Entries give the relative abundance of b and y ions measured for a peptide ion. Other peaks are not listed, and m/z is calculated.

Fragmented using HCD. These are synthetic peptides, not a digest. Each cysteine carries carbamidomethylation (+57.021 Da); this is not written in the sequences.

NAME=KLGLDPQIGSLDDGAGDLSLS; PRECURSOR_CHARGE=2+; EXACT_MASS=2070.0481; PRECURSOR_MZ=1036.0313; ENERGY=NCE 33
M/Z | INTENSITY | Annotation
219.134 | 140 | y(2)
242.186 | 60 | b(2)
299.208 | 30 | b(3)
306.166 | 40 | y(3)
412.292 | 140 | b(4)
419.250 | 30 | y(4)
505.287 | 20 | b(10)^2
527.319 | 999 | b(5)
591.298 | 10 | y(6)
619.343 | 20 | b(12)^2
676.856 | 20 | b(13)^2
705.367 | 70 | b(14)^2
719.357 | 20 | y(8)
740.886 | 70 | b(15)^2
752.430 | 310 | b(7)
769.396 | 30 | b(16)^2
826.910 | 70 | b(17)^2
865.514 | 569 | b(8)
922.536 | 110 | b(9)
926.968 | 20 | b(19)^2
1009.568 | 130 | b(10)
1062.495 | 10 | y(11)
1122.652 | 190 | b(11)
1206.548 | 10 | y(13)
1237.679 | 90 | b(12)
1352.706 | 60 | b(13)

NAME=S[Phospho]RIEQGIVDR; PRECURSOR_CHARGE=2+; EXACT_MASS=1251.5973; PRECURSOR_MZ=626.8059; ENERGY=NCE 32
M/Z | INTENSITY | Annotation
175.119 | 999 | y(1)
290.146 | 80 | y(2)
324.107 | 40 | b(2)
389.214 | 80 | y(3)
502.298 | 30 | y(4)
543.307 | 909 | y(9)^2
559.320 | 180 | y(5)
687.378 | 330 | y(6)
751.313 | 30 | b(6)
816.421 | 280 | y(7)
929.505 | 400 | y(8)
963.466 | 30 | b(8)
1078.493 | 40 | b(9)

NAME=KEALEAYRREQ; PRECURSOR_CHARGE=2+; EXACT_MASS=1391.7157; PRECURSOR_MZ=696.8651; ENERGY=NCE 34
M/Z | INTENSITY | Annotation
147.076 | 163 | y(1)
258.145 | 70 | b(2)
329.182 | 70 | b(3)
411.714 | 163 | y(6)^2
432.220 | 93 | y(3)
442.266 | 70 | b(4)
532.778 | 23 | y(8)^2
559.309 | 139 | b(9)^2
568.296 | 999 | y(9)^2
571.309 | 93 | b(5)
623.831 | 534 | b(10)^2
642.346 | 46 | b(6)
805.409 | 209 | b(7)
822.422 | 139 | y(6)
951.464 | 23 | y(7)
961.510 | 46 | b(8)
1135.585 | 23 | y(9)

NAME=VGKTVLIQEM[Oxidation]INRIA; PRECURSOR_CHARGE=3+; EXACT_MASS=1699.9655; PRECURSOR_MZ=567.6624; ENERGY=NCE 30
M/Z | INTENSITY | Annotation
203.139 | 120 | y(2)
285.192 | 120 | b(3)
299.700 | 80 | b(6)^2
356.242 | 110 | b(7)^2
359.240 | 160 | y(3)
386.240 | 100 | b(4)
420.271 | 180 | b(8)^2
473.283 | 639 | y(4)
484.792 | 60 | b(9)^2
485.308 | 190 | b(5)
495.755 | 100 | y(8)^2
586.367 | 619 | y(5)
598.392 | 999 | b(6)
711.476 | 629 | b(7)
733.403 | 539 | y(6)
749.924 | 200 | b(13)^2
801.456 | 80 | y(14)^2
839.535 | 80 | b(8)
862.445 | 639 | y(7)
990.504 | 230 | y(8)

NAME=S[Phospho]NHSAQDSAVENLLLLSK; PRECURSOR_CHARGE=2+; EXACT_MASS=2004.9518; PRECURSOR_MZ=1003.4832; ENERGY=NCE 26
M/Z | INTENSITY | Annotation
234.145 | 470 | y(2)
347.229 | 579 | y(3)
419.107 | 290 | b(3)
460.313 | 500 | y(4)
506.139 | 170 | b(4)
573.397 | 210 | y(5)
577.177 | 210 | b(5)
660.746 | 100 | b(12)^2
686.481 | 110 | y(6)
705.235 | 200 | b(6)
717.288 | 420 | b(13)^2
773.830 | 290 | b(14)^2
800.524 | 260 | y(7)
820.262 | 360 | b(7)
830.372 | 150 | b(15)^2
862.963 | 999 | y(16)^2
919.984 | 549 | y(17)^2
929.567 | 430 | y(8)
978.331 | 90 | b(9)
1028.635 | 260 | y(9)
1077.400 | 220 | b(10)
1099.672 | 240 | y(10)
1186.704 | 639 | y(11)
1206.442 | 120 | b(11)
1301.731 | 500 | y(12)
1429.790 | 400 | y(13)
1500.827 | 300 | y(14)
1587.859 | 549 | y(15)